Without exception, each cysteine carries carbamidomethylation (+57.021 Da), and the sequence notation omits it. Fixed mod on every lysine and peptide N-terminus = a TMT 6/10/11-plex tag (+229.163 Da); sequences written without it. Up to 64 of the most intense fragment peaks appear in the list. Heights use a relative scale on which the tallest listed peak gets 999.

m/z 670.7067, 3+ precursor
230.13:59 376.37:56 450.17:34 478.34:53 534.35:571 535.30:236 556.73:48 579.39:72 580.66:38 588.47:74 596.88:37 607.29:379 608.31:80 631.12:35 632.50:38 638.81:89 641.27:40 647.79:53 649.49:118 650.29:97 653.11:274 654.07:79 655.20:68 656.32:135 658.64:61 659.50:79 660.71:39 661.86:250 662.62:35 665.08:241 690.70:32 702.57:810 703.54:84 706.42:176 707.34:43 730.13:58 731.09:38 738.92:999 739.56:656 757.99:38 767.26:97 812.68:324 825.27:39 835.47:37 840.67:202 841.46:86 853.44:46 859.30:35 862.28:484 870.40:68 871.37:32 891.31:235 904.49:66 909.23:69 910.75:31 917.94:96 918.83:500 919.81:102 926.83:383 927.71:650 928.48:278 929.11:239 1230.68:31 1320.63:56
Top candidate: TFEPNKEGDFVLR
Match confidence: confident, 99%
Formula: C86[13C]8H146N20[15N]2O26; Theoretical neutral mass: 2009.0988 Da; Mass error: -0.2 ppm; Bonds covered: 11 of 12; Protein match: Calpain-1 catalytic subunit (CAPN1, P07384); Location: 500-512; Measured neutral mass: 2009.098 Da; Peptide ends: one end was not made by the enzyme
Peak annotations: b2 = 478.34 | y4 = 534.35 | y4 isotope = 535.30 | y8++ = 596.88 | b3 = 607.29 | b3 isotope = 608.31 | y5 = 649.49 | b7++ = 653.11 | parent-H2O+++ = 665.08 | y10++ = 702.57 | y6 = 706.42 | y6 isotope = 707.34 | b9++ = 738.92 | y11++ = 767.26 | b10++ = 812.68 | y7 = 835.47 | y12++ = 840.67 | b11++ = 862.28 | b12++ = 918.83

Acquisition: Taxonomy: Homo sapiens. Sample conditions: fraction: 5. The peptides result from digestion with trypsin. Acquisition details: instrument Orbitrap Fusion Lumos, fragmentation CID. Fragment tolerance: 0.5 m/z.